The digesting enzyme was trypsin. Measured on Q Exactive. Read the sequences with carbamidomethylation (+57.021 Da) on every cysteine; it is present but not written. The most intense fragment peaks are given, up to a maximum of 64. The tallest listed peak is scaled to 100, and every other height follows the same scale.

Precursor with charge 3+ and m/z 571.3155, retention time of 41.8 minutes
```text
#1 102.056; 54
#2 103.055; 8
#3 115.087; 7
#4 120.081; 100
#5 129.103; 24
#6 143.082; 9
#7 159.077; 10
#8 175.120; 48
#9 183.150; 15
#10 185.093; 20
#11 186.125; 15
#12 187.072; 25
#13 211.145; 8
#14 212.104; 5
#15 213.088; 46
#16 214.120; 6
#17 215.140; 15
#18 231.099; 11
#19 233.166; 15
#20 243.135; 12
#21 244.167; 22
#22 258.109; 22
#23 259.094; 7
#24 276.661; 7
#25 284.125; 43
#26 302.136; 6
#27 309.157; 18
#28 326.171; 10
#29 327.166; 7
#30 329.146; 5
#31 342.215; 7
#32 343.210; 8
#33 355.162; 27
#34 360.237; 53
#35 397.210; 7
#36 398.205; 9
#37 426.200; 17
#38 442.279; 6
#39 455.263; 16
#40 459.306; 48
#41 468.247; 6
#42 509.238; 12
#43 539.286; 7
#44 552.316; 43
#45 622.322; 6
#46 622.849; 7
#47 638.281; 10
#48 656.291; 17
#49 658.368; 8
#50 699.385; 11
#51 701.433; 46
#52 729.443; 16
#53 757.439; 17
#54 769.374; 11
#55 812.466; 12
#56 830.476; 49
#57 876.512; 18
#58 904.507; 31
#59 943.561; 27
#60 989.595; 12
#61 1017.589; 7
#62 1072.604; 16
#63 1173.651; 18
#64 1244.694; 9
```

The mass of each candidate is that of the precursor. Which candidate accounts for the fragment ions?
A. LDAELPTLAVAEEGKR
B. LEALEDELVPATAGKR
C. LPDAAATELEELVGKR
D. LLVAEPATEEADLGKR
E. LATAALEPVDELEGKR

LPDAAATELEELVGKR, candidate C.

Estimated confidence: 0.99
What each peak is: 175.120: y1, 360.237: y3, 459.306: y4, 701.433: y6, 830.476: y7, 943.561: y8, 1072.604: y9, 1173.651: y10, 1244.694: y11, 622.849: y11 2+, 658.368: y12 2+, 211.145: b2, 326.171: b3, 397.210: b4, 468.247: b5, 539.286: b6, 769.374: b8, 343.210: y3-NH3, 442.279: y4-NH3, 342.215: y6-H2O 2+, 812.466: y7-H2O, 622.322: b7-H2O, 183.150: a2, 214.120: internal AAA, 258.109: internal DAA, 284.125: internal PDA, 302.136: internal ATE, 329.146: internal DAAA, 355.162: internal PDAA, 426.200: internal PDAAA, 102.056: immonium E